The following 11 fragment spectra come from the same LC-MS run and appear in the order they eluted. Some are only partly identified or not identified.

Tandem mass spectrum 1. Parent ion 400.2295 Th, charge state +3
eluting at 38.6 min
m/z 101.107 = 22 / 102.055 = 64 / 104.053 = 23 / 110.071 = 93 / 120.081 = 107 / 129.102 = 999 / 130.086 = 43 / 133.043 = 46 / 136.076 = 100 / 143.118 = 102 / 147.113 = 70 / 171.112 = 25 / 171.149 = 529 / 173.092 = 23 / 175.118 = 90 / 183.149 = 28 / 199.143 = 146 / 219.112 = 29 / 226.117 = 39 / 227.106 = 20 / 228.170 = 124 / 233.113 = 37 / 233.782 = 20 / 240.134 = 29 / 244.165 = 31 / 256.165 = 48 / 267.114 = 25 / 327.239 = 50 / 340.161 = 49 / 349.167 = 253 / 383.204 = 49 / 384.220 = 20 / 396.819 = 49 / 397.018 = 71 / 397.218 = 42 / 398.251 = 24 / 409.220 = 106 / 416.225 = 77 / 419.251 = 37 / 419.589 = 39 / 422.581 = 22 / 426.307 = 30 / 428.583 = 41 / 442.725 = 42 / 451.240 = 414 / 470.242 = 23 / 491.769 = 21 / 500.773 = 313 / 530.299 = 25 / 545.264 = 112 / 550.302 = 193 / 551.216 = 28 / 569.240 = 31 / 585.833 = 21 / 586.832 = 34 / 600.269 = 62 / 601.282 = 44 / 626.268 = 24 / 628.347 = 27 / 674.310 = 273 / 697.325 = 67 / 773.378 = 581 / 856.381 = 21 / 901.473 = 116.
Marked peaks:
mz,ion
173.092,y2
416.225,y4
545.264,y5
674.310,y6
773.378,y7
901.473,y8
451.240,y8++
500.773,y9++
199.143,b2
426.307,b4
442.725,y8-NH3++
491.769,y9-H2O++
171.149,a2
228.170,int. VK
327.239,int. VVK
101.107,K immonium
102.055,E immonium
Peptide candidates:
1) VVVKVEESRPG 99%
Termini: one end was not made by the enzyme

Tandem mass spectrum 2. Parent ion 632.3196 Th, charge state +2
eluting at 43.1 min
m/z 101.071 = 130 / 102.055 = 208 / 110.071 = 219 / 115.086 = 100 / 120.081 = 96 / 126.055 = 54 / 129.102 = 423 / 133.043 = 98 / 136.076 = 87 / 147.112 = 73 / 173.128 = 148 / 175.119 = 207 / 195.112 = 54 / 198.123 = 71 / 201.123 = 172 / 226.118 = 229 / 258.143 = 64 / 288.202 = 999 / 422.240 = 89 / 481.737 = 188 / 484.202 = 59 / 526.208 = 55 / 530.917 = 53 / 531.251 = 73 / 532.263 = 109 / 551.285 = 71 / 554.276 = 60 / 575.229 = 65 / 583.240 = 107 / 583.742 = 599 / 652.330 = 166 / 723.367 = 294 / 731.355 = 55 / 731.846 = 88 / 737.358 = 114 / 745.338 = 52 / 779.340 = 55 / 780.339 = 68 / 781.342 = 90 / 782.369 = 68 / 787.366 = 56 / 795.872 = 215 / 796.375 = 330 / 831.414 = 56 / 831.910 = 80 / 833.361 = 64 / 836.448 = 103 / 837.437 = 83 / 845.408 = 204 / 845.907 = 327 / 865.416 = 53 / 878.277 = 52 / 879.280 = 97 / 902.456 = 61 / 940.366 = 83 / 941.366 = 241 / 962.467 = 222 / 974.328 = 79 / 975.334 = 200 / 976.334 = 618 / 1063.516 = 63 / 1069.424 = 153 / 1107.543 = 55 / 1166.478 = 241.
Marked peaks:
mz,ion
175.119,y1
737.358,y6
865.416,y7
962.467,y8
481.737,y8++
1063.516,y9
532.263,y9++
201.123,b2
173.128,a2
101.071,Q immonium
102.055,E immonium
136.076,Y immonium
Peptide candidates:
1) TVTPQGEYNVR 90%
Termini: one end was not made by the enzyme

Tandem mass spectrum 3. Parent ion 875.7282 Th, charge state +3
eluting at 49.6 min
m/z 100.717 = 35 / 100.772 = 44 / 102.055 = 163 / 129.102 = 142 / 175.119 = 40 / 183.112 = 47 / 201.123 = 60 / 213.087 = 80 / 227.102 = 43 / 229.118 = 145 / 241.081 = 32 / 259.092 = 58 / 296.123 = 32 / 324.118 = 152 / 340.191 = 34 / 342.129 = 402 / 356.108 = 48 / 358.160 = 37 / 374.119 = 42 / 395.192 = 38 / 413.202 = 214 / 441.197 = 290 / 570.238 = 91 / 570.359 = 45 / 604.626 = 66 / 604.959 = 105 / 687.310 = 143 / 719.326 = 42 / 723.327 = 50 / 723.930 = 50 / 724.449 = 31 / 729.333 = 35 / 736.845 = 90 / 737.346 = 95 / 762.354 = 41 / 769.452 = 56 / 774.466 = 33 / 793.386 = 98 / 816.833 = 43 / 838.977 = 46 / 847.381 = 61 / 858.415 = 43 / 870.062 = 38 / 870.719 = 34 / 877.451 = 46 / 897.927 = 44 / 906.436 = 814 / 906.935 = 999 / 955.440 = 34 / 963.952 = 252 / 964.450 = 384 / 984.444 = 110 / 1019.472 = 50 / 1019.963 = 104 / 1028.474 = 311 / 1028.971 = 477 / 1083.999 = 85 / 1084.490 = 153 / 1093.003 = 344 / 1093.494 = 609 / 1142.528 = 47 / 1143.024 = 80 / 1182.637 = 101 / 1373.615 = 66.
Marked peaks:
mz,ion
175.119,y1
719.326,y5
847.381,y6
984.444,y7
1373.615,y10
687.310,y10++
736.845,y11++
793.386,y12++
906.436,y14++
963.952,y15++
1028.474,y16++
1093.003,y17++
1142.528,y18++
213.087,b2
342.129,b3
441.197,b4
570.238,b5
897.927,y14-NH3++
955.440,y15-NH3++
1019.472,y16-H2O++
1019.963,y16-NH3++
1084.490,y17-NH3++
324.118,b3-H2O
102.055,a1
413.202,a4
183.112,int. VT-H2O
201.123,int. VT
227.102,int. PE
229.118,int. EV
241.081,int. EE-H2O
259.092,int. EE
356.108,int. EED-H2O
358.160,int. EVE
374.119,int. EED
737.346,y11++ isotope
906.935,y14++ isotope
964.450,y15++ isotope
1028.971,y16++ isotope
1143.024,y18++ isotope
Peptide candidates:
1) ET(-h2o)EVEEDPELVTC(cam)KHQC(cam)QQQR 45%
2) ETE(-h2o)VEEDPELVTC(cam)KHQC(cam)QQQR 25%
3) E(-h2o)TEVEEDPELVTC(cam)KHQC(cam)QQQR 20%
These differ only in where the modification sits.

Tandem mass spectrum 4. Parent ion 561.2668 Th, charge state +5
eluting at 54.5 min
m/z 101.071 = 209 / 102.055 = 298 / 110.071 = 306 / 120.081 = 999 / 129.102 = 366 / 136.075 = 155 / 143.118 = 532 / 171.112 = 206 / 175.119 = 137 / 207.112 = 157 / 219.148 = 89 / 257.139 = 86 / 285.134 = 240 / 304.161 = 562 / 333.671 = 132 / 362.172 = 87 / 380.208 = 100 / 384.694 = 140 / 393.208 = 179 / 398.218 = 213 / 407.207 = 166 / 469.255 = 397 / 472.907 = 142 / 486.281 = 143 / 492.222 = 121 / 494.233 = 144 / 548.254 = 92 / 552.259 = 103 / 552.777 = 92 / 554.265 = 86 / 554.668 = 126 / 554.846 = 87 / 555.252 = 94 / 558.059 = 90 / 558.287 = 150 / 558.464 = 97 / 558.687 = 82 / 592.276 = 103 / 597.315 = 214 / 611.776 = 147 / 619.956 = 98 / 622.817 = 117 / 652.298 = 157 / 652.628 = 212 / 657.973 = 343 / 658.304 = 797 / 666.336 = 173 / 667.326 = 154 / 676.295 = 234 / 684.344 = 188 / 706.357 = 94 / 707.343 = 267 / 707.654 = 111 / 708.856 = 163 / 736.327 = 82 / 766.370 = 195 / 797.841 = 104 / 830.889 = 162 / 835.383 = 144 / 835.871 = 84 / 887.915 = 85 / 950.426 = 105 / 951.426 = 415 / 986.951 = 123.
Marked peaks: none
Peptide candidates: not identified

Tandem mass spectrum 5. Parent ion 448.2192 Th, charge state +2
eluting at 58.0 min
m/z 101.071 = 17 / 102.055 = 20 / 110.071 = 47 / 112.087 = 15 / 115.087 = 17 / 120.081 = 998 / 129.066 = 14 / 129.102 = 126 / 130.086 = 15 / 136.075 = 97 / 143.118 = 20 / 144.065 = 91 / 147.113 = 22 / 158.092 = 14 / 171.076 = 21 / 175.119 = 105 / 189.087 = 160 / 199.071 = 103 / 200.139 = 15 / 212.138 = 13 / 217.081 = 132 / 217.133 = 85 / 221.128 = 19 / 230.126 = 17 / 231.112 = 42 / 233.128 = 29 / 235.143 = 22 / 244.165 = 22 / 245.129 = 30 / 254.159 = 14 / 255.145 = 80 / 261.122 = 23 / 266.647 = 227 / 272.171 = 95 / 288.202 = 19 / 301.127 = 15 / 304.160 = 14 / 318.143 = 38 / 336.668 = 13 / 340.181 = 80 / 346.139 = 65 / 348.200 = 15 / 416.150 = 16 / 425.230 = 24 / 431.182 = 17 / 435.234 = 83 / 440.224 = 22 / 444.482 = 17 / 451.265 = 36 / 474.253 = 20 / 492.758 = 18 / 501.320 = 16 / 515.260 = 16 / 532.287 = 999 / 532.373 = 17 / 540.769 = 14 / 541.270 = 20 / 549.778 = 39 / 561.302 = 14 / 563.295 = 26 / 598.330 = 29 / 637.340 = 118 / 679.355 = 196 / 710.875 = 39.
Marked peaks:
mz,ion
175.119,y1
272.171,y2
435.234,y3
532.287,y4
266.647,y4++
679.355,y5
340.181,y5++
217.081,b2
158.092,y1-NH3
254.159,y2-H2O
255.145,y2-NH3
515.260,y4-NH3
199.071,b2-H2O
346.139,b3-H2O
189.087,a2
217.133,int. FP-CO
233.128,int. PY-CO
245.129,int. FP
261.122,int. PY
112.087,R-NH3 immonium
120.081,F immonium
136.075,Y immonium
Peptide candidates:
1) DTFPYPR 99%
Termini: one end was not made by the enzyme

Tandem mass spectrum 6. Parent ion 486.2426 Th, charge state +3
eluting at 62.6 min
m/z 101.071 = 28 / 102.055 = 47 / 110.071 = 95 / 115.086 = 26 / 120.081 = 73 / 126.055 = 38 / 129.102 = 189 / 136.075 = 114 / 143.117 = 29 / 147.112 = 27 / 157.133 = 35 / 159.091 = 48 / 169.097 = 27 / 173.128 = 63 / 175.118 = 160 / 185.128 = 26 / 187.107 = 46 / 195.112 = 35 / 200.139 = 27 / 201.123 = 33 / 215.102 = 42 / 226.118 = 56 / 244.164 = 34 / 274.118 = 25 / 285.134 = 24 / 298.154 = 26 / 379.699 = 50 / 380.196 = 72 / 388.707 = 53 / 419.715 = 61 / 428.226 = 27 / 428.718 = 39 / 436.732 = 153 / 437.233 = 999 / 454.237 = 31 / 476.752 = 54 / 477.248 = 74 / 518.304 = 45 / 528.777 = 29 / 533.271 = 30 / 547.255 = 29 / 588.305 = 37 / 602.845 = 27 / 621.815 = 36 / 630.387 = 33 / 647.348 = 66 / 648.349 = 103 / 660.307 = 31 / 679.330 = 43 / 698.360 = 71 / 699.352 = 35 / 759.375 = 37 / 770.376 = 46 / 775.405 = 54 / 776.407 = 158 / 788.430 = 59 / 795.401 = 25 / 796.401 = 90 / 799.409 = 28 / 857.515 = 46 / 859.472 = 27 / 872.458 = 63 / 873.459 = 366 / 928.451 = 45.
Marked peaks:
mz,ion
698.360,y6
799.409,y7
928.451,y8
528.777,y9++
621.815,y10++
679.330,y11++
215.102,b2
759.375,b6
428.718,b7++
419.715,b7-H2O++
187.107,a2
101.071,Q immonium
102.055,E immonium
110.071,H immonium
120.081,F immonium
159.091,W immonium
Peptide candidates:
1) VDWKETPQAHVF 90%
Termini: one end was not made by the enzyme

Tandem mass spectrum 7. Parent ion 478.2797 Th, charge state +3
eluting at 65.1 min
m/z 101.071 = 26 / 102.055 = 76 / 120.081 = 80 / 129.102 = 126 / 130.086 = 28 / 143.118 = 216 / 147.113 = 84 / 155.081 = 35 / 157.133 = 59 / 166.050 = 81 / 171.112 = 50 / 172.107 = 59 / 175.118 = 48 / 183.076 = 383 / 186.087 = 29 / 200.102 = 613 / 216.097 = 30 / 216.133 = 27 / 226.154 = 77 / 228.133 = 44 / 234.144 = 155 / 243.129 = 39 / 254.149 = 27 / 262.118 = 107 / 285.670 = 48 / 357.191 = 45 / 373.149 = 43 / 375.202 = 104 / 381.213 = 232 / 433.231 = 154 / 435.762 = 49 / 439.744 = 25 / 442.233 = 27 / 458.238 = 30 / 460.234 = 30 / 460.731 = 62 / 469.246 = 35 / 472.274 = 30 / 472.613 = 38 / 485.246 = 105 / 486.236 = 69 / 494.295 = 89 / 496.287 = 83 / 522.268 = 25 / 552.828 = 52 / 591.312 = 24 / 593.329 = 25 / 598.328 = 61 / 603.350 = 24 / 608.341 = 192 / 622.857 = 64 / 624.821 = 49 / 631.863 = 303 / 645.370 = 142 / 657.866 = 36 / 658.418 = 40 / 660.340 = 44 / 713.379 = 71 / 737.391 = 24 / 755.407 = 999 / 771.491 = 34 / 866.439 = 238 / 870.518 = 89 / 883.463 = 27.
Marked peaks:
mz,ion
175.118,y1
439.744,y7++
496.287,y8++
552.828,y9++
603.350,y10++
631.863,y11++
171.112,b2
228.133,b3
622.857,y11-H2O++
143.118,a2
472.274,precursor-H2O+++
472.613,precursor-H2O+++ isotope
Peptide candidates:
1) GIGTIISSPYRIR 85%

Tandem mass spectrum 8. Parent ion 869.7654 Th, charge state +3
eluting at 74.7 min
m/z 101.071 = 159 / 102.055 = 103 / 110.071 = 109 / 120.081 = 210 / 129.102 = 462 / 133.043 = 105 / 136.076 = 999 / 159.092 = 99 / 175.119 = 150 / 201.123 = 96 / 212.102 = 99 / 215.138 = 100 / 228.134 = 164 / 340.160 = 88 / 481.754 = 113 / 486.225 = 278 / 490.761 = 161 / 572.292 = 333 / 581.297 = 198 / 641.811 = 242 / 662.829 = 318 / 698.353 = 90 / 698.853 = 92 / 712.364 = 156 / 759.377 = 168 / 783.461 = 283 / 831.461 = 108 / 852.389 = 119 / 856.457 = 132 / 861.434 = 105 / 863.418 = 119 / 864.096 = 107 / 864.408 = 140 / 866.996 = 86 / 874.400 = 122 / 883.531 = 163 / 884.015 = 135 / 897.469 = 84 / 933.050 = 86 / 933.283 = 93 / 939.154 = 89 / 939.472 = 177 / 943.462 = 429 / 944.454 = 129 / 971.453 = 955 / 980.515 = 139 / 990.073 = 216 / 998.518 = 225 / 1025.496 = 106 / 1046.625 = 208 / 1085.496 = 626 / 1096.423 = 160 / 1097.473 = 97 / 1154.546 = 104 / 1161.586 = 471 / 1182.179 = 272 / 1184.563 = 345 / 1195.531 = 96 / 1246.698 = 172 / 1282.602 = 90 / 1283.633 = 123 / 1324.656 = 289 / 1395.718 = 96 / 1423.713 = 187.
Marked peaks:
mz,ion
175.119,y1
759.377,y6
874.400,y7
971.453,y8
486.225,y8++
1085.496,y9
1184.563,y10
1283.633,y11
897.469,b9
998.518,b10
1161.586,b11
581.297,b11++
1324.656,b12
662.829,b12++
1423.713,b13
712.364,b13++
980.515,b10-H2O
490.761,b10-H2O++
572.292,b11-H2O++
1395.718,a13
864.096,precursor-NH3+++
212.102,int. NP
228.134,int. NL
102.055,E immonium
136.076,Y immonium
Peptide candidates:
1) DALRVPSGTTYYVVNPDNNENLR 90%
Termini: one end was not made by the enzyme

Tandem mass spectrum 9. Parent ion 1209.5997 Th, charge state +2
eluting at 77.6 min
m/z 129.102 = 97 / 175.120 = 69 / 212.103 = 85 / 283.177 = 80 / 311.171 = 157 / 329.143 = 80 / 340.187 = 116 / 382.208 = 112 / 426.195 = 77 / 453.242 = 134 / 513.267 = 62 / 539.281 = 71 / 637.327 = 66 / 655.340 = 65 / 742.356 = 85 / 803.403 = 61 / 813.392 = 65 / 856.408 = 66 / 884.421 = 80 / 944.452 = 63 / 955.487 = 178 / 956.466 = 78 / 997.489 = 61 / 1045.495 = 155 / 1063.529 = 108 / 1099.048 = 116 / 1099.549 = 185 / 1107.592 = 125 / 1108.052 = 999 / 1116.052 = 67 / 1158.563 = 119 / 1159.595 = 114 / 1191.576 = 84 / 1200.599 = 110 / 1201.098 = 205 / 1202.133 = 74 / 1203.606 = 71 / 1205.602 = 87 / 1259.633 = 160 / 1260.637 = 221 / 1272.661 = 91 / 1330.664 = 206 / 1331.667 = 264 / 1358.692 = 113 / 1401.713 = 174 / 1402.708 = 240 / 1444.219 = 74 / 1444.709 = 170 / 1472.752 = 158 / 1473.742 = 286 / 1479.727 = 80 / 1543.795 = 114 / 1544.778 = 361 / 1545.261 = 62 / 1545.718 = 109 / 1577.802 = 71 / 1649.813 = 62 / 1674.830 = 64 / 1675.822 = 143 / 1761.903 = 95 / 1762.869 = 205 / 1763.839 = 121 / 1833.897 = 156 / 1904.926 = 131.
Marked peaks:
mz,ion
803.403,y7
1159.595,y10
1260.637,y11
1331.667,y12
1402.708,y13
1473.742,y14
1544.778,y15
1675.822,y16
1762.869,y17
1833.897,y18
1904.926,y19
1108.052,y23++
1158.563,y24++
513.267,b6
655.340,b8
944.452,b11
1099.048,y23-H2O++
1099.549,y23-NH3++
637.327,b8-H2O
997.489,b12-H2O
1200.599,precursor-NH3++
212.103,int. PGG
311.171,int. PGGV
1201.098,precursor-NH3++ isotope
Peptide candidates:
1) TTPGGVAASMAAAATLN(deam)QNRQVTDA as its M+1 isotope 35%
2) TTPGGVAASMAAAATLNQNRQVTDA as its M+2 isotope 35%
3) TTPGGVAASMAAAATLNQ(deam)NRQVTDA as its M+1 isotope 20%
The 1 Da shift has two readings: isotope or deamidation.

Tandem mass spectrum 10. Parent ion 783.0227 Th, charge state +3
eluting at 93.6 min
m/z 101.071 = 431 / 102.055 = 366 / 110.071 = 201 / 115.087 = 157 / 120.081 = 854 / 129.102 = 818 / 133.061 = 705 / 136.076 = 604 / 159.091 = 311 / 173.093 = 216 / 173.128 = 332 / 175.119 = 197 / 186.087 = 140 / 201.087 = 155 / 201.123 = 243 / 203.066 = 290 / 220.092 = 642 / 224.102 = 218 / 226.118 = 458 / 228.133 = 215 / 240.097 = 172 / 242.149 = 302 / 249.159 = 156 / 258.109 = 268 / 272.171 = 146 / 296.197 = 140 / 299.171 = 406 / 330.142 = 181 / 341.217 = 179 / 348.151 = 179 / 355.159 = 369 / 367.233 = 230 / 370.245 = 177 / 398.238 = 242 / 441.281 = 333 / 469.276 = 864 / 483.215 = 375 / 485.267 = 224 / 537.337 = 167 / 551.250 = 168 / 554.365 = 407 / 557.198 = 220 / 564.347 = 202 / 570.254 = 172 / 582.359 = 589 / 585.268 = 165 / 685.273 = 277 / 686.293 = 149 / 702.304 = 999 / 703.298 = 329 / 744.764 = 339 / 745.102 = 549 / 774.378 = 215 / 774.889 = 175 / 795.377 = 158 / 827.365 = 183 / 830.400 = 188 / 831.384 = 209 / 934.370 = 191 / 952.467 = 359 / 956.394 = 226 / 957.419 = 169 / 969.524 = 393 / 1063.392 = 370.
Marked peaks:
mz,ion
258.109,b3
129.102,y1-H2O
240.097,b3-H2O
102.055,E immonium
120.081,F immonium
136.076,Y immonium
159.091,W immonium
Peptide candidates:
1) GEAVFDFAGTSSEVYGN(deam)WNAPK 20%
2) GEAVFDFAGTSSEVYGNWN(deam)APK 15%
3) VGDGDC(cam)GSTMYRGATAILEDMK 10%

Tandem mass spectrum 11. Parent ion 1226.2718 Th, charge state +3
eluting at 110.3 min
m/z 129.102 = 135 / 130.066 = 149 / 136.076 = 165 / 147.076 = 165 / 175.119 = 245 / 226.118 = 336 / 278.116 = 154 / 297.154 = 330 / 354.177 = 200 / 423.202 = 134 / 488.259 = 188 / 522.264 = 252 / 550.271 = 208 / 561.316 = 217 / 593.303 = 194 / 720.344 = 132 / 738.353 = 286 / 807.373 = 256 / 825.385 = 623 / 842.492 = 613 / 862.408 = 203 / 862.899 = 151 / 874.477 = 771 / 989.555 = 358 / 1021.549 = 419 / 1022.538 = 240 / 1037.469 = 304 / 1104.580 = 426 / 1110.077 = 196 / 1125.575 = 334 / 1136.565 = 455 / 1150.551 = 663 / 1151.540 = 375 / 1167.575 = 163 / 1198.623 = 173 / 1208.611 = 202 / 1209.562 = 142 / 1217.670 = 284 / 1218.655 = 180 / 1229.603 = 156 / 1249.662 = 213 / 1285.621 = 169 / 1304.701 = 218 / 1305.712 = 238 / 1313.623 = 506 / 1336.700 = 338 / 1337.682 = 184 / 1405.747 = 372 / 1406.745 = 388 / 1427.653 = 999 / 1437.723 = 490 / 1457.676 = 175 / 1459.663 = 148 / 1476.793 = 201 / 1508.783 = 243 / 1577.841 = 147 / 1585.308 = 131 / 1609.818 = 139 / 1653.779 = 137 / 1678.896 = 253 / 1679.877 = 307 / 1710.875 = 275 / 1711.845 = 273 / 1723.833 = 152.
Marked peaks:
mz,ion
175.119,y1
593.303,y4
297.154,y4++
874.477,y7
1021.549,y8
1136.565,y9
1249.662,y10
1336.700,y11
1437.723,y12
1508.783,y13
1609.818,y14
1710.875,y15
1125.575,y21++
550.271,b5
738.353,b7
825.385,b8
1037.469,b10
1150.551,b11
1313.623,b12
1427.653,b13
1723.833,b16
862.408,b16++
488.259,y3-H2O
720.344,b7-H2O
807.373,b8-H2O
1285.621,a12
226.118,int. PQ
278.116,int. YN
354.177,int. PQAG
136.076,Y immonium
Peptide candidates:
1) HNIGQTSSPDIYNPQAGSVTTATSLDFPALSW(diox)LR 30%

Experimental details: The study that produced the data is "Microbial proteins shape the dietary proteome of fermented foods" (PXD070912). Sample conditions: material: tempeh; extract: SDS lysate, S-Trap tryptic peptides. The protease used was trypsin. MS2 spectra: HCD, acquired on Orbitrap Exploris 480.